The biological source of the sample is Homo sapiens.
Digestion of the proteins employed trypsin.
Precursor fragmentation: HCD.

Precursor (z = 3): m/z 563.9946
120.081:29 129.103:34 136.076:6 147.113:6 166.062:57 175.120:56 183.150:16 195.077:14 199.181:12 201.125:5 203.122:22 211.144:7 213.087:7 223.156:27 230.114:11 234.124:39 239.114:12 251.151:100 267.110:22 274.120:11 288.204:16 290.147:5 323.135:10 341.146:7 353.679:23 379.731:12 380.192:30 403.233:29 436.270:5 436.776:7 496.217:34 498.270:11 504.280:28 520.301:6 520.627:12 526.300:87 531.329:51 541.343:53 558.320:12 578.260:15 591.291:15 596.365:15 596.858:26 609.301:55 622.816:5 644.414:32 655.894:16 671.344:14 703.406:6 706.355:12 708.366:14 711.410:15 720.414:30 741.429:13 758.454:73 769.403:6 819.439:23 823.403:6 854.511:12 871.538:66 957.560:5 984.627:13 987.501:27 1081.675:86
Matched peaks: 175.120 (y1+), 290.147 (y2+), 403.233 (y3+), 531.329 (y4+), 644.414 (y5+), 758.454 (y6+), 379.731 (y6++), 871.538 (y7+), 436.270 (y7++), 984.627 (y8+), 1081.675 (y9+), 541.343 (y9++), 655.894 (y11++), 720.414 (y12++), 526.300 (y13+++), 251.151 (b2+), 380.192 (b3+), 609.301 (b5+), 706.355 (b6+), 353.679 (b6++), 819.439 (b7+), 741.429 (y6-NH3+), 854.511 (y7-NH3+), 596.365 (y10-H2O++), 596.858 (y10-NH3++), 711.410 (y12-H2O++), 591.291 (b5-H2O+), 223.156 (a2+), 558.320 (parent-NH3+++), 183.150 (internal-PL-CO), 211.144 (internal-PL), 230.114 (internal-TQ), 239.114 (internal-HE-CO), 267.110 (internal-HE), 496.217 (internal-HETQ)
Peptide matches:
1. IHETQPLLNLKLDR [0.99]
Formula: C75H128N22O22; Calculated monoisotopic mass: 1688.9574 Da; Precursor error: +2.7 ppm; From protein: Polycomb group RING finger protein 1 (PCGF1, Q9BSM1); Protein positions: 89-102; Neutral mass: 1688.962 Da; Order not shown by the fragments: T4-Q5